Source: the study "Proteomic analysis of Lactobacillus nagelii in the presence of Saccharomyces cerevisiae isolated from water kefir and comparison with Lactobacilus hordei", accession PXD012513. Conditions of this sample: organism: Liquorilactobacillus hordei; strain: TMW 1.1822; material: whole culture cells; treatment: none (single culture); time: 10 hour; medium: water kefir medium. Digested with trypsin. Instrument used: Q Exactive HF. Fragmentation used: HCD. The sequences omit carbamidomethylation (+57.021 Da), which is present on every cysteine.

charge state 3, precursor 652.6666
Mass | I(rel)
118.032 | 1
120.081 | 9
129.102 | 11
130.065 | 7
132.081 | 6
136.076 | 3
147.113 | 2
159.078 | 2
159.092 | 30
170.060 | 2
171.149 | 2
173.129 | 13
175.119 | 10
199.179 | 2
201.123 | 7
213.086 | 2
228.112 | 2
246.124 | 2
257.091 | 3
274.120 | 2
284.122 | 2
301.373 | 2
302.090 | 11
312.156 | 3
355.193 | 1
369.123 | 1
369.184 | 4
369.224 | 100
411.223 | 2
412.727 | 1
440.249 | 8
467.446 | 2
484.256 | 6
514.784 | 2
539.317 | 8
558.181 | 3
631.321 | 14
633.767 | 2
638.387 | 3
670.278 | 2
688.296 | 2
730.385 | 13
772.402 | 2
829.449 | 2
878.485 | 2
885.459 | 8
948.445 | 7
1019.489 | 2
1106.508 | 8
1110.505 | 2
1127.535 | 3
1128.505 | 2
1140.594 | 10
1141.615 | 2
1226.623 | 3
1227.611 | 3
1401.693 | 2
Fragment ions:
ion	m/z
y(3)	369.224
imm W	159.092
y(5)	631.321
y(6)	730.385
y(10)	1140.594
y(1)	175.119
imm F	120.081
internal KPDV	440.249
y(16)²⁺	885.459
y(4)	484.256
b(10)	1127.535
b(11)	1226.623
internal PDV	312.156
b(2)	274.120
a(2)	246.124
y(7)	829.449
internal PDVV	411.223
internal PD	213.086
b(6)	688.296
b(10)-NH3	1110.505
b(6)-H2O	670.278
First choice: WSEDGIKPDVVVFDPPR
Probability: 0.99
Modifications: none
Theoretical neutral mass: 1954.9789 Da
Matched intensity: 63%
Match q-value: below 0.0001
Source protein: 23S rRNA (Uracil-5-)-methyltransferase RumA (BSQ49_01930, A0A3Q8CC92)
Residues: 371-387
Taxon: Liquorilactobacillus hordei
Observed mass: 1954.978 Da
Order taken from the database: E3-I6, P8-V10